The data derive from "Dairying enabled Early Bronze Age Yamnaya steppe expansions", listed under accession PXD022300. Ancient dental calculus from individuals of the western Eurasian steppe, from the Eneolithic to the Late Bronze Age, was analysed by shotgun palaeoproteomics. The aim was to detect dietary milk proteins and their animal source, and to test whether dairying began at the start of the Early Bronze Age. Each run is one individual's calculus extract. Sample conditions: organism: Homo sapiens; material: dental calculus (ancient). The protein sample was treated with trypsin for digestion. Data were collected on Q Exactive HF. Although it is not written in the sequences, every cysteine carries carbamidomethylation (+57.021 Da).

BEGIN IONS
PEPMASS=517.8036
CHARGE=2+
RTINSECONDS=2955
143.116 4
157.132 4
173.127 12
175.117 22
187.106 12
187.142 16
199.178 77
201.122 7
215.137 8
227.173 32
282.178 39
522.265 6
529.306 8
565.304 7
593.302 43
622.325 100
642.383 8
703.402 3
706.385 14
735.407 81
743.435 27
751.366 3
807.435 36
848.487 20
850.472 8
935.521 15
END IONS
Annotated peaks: y1 (175.12), y4 (565.30), y5 (622.33), y6 (735.41), y7 (848.49), y8 (935.52), b2 (187.11), b3-H2O (282.18), int(SI-CO) (173.13), int(IL-CO) (199.18), int(SI) (201.12), int(IL) (227.17)
Best candidate: VSILGYVQR [99%]
PTMs: none; Calculated mass: 1033.5920 Da; Error: +0.6 ppm; Matched intensity: 69%; Backbone bonds with an ion: 6 of 8; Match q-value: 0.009; Residues whose order the peaks leave open: Y6-Q8